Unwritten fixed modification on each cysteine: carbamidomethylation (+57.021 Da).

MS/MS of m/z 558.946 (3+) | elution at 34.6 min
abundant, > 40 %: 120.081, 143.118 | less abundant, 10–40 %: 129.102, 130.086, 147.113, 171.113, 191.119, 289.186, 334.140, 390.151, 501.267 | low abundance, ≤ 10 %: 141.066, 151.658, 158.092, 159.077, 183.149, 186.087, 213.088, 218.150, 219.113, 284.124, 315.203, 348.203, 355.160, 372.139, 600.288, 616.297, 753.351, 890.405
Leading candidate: AVFADAPIHHDPDAAK
Posterior probability: 99%
Other contenders: nothing close
Elemental formula: C75H111N21O23 | Monoisotopic mass: 1673.8162 Da | Observed mass: 1673.816 Da
Annotated peaks: y1 147.113, y2 218.150, y3 289.186, y5 501.267, y6 616.297, y7 753.351, y8 890.405, b2 171.113, y1-H2O 129.102, y1-NH3 130.086, a2 143.118, internal-FA-CO 191.119, internal-DP 213.088, internal-FA 219.113, internal-DAP 284.124, internal-FAD 334.140, internal-PIH 348.203, internal-ADAP 355.160, internal-HHD 390.151, internal-PIHHD 600.288, immonium F 120.081

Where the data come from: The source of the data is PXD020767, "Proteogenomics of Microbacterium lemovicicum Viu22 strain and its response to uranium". The sample was taken from Microbacterium sp. LEw-1055. Digested with trypsin. Data acquired on Q Exactive HF.